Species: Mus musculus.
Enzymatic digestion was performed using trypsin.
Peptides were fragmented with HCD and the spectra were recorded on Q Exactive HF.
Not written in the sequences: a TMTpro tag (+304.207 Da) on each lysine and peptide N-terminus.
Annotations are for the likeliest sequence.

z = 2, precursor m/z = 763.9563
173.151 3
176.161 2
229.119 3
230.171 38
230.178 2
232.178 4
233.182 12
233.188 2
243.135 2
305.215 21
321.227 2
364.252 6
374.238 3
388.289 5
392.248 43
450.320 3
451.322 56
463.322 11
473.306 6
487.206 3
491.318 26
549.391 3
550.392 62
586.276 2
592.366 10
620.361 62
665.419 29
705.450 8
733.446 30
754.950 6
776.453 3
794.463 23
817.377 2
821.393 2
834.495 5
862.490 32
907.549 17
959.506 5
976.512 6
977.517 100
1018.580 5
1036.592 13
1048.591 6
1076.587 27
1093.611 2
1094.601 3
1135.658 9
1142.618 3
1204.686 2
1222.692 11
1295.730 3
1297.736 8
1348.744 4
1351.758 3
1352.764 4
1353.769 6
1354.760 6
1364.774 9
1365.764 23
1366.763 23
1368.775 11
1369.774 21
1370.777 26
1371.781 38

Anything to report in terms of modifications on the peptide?
No modifications to list.

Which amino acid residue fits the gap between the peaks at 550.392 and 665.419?
Difference 115.027, in line with aspartate (D) (residue mass 115.027).

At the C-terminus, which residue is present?
Lysine (K)

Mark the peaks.
451.32 -> y1 +K; 550.39 -> y2 +V; 665.42 -> y3 +D; 794.46 -> y4 +E; 907.55 -> y5 +L; 1036.59 -> y6 +E; 1135.66 -> y7 +V; 392.25 -> b1 +S; 491.32 -> b2 +V; 620.36 -> b3 +E; 733.45 -> b4 +L; 862.49 -> b5 +E; 977.52 -> b6 +D; 1076.59 -> b7 +V; 776.45 -> y4-H2O; 1018.58 -> y6-H2O; 473.31 -> b2-H2O; 959.51 -> b6-H2O; 364.25 -> a1; 463.32 -> a2; 592.37 -> a3; 705.45 -> a4; 834.50 -> a5; 1048.59 -> a7; 754.95 -> precursor-H2O^2; 229.12 -> int(VE); 243.14 -> int(EL); 487.21 -> int(ELED); 305.22 -> cleaved tag

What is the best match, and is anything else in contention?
{"SVELEDVK": "99%"}

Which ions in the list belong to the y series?
y1, y2, y3, y4, y5, y6 and y7.

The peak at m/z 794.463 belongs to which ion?
It is y4 at m/z 794.463: the last 4 residues (EDVK), charge 1+.